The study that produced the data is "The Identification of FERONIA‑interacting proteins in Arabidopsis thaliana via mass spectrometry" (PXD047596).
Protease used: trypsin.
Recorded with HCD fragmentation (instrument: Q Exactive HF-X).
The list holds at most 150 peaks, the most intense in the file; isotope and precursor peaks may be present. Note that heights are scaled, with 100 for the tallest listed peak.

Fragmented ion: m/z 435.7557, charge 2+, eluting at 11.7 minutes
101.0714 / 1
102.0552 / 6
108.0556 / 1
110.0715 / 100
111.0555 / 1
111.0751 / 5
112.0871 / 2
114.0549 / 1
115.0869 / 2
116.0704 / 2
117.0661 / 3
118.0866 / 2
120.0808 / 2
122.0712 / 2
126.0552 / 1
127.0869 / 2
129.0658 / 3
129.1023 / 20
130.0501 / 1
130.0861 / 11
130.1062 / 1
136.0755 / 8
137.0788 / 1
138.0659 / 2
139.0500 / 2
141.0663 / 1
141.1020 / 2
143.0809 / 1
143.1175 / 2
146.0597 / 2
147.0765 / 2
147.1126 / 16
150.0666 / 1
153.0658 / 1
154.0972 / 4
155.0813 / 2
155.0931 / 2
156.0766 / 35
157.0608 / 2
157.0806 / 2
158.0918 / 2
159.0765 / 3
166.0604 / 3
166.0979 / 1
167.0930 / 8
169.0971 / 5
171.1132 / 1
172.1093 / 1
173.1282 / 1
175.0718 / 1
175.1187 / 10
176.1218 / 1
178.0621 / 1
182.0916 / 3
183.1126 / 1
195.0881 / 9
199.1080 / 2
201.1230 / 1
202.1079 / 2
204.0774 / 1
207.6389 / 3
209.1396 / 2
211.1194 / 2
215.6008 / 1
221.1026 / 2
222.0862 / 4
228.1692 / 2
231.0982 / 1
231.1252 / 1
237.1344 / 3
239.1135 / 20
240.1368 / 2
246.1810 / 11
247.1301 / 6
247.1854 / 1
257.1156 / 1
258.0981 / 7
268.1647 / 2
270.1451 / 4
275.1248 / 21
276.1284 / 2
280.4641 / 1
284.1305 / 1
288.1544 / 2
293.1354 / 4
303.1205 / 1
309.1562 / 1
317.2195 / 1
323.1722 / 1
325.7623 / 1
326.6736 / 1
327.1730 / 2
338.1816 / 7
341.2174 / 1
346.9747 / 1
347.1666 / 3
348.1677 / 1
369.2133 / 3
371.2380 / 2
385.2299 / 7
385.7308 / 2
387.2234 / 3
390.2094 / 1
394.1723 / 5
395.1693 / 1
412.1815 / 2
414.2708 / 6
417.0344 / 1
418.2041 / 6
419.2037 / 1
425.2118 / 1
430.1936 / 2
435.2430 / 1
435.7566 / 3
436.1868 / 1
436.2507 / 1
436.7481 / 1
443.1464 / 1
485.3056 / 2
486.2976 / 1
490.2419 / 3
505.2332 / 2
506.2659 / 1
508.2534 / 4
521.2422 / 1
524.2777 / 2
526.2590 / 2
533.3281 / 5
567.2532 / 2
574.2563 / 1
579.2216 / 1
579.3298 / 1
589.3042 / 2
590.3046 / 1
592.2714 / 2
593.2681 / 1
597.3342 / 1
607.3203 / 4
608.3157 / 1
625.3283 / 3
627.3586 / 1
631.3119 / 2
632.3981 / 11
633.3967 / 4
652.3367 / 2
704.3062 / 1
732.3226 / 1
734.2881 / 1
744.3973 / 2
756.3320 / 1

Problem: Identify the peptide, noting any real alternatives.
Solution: THVSTVVK
Assignment confidence: 0.99
Runners-up: none in contention

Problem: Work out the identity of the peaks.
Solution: 110.0715 -> immonium H | 111.0751 -> immonium H M+1 | 129.1023 -> y1-H2O | 130.0861 -> y1-NH3 | 130.1062 -> y1-H2O M+1 | 147.1126 -> y1 | 173.1282 -> int(TV-CO) | 183.1126 -> int(TV-H2O) | 201.1230 -> int(TV) | 209.1396 -> int(HV-CO) | 211.1194 -> a2 | 221.1026 -> b2-H2O | 228.1692 -> y2-H2O | 237.1344 -> int(HV) | 239.1135 -> b2 | 246.1810 -> y2 | 247.1854 -> y2 M+1 | 270.1451 -> int(VST-H2O) | 288.1544 -> int(VST) | 338.1816 -> b3 | 385.2299 -> y7++ | 385.7308 -> y7++ M+1 | 387.2234 -> int(VSTV) | 425.2118 -> b4 | 435.7566 -> prec++ | 508.2534 -> b5-H2O | 526.2590 -> b5 | 533.3281 -> y5 | 597.3342 -> a6 | 607.3203 -> b6-H2O | 625.3283 -> b6 | 632.3981 -> y6 | 633.3967 -> y6 M+1

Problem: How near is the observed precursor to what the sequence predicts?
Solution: Computed m/z 435.7558, giving -0.3 ppm error.

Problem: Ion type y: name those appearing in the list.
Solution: y1, y2, y5, y6 and y7.

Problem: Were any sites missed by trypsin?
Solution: Zero missed sites.